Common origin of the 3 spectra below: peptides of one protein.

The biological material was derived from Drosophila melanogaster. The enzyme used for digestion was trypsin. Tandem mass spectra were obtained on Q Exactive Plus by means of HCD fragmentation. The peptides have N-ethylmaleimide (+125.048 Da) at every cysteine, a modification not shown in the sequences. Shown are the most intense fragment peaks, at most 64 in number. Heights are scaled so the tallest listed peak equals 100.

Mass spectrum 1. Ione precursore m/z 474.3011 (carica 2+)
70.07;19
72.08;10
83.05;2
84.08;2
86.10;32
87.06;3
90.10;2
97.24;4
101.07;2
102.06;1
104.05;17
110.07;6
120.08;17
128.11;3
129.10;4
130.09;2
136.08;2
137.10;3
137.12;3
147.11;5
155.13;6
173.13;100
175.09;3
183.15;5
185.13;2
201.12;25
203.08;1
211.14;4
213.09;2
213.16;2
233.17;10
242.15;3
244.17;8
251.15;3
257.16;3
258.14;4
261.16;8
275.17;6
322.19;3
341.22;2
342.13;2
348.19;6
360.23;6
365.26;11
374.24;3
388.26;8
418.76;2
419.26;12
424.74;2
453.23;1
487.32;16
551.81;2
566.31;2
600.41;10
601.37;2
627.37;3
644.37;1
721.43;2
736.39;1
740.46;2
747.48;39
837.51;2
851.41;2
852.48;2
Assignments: 72.08: imm. V | 84.08: imm. K-17 | 86.10: imm. L/I | 101.07: imm. Q | 120.08: imm. F | 129.10: y1-18 | 130.09: y1-17 | 147.11: y1 | 173.13: a2 | 201.12: b2 | 213.16: int IV | 233.17: int IF-28 | 242.15: int LQ | 244.17: y4^2+ | 257.16: y2-18 | 258.14: y2-17 | 261.16: int IF | 275.17: y2 | 341.22: int VLQ | 348.19: b3 | 360.23: int FIV | 374.24: y6^2+ | 388.26: y3 | 487.32: y4 | 600.41: y5 | 747.48: y6
Peptide call: SIFIVLQK - 99%

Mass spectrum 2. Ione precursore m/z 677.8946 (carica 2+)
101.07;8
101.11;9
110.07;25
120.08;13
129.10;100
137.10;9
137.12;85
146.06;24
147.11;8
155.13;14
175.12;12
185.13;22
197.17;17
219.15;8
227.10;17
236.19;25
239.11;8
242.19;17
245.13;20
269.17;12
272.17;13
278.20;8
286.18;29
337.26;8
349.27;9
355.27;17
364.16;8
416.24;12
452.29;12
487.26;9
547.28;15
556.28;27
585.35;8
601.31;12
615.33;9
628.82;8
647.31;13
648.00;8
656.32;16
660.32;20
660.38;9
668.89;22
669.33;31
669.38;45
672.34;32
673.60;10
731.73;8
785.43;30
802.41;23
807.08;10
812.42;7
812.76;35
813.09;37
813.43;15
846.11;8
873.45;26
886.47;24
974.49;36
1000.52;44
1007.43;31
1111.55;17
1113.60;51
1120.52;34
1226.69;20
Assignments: 101.11: a1 | 175.12: y1 | 242.19: b2 | 272.17: y2 | 286.18: int TLA | 337.26: b3-18 | 355.27: b3 | 452.29: b4-17 | 487.26: y4 | 601.31: y5 | 668.89: p-18^2+ | 669.38: p-17^2+ | 672.34: y6 | 785.43: y7 | 886.47: y8 | 1000.52: y9 | 1113.60: y10 | 1226.69: y11
Peptide call: KLLNTLANNTPR - 99%

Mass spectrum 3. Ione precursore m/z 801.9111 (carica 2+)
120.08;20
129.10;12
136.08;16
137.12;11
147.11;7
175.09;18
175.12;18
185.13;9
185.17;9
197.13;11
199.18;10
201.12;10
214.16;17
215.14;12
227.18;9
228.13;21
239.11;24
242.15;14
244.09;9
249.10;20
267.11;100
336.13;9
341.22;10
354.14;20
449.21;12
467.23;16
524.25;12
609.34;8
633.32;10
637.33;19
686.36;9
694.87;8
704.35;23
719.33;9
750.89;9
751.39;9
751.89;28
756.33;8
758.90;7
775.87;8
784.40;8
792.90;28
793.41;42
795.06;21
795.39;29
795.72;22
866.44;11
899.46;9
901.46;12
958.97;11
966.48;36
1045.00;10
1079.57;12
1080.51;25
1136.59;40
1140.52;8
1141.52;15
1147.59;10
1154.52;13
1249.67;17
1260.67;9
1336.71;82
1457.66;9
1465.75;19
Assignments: 136.08: imm. Y | 175.12: y1 | 201.12: int SL | 239.11: a2 | 249.10: b2-18 | 267.11: b2 | 336.13: b3-18 | 354.14: b3 | 449.21: b4-18 | 467.23: b4 | 524.25: b5 | 609.34: a6 | 633.32: y5 | 637.33: b6 | 704.35: y6 | 792.90: p-18^2+ | 899.46: b8 | 966.48: y8 | 1079.57: y9 | 1136.59: y10 | 1249.67: y11 | 1336.71: y12 | 1465.75: y13
Peptide call: HESLGLYVANVMNR - 99%

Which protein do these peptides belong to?
CP60 (Map60, Q24147).

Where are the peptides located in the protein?
SIFIVLQK (50-57), KLLNTLANNTPR (169-180), HESLGLYVANVMNR (400-413).

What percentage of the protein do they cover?
The protein has 440 residues and they cover 34 of them (8%).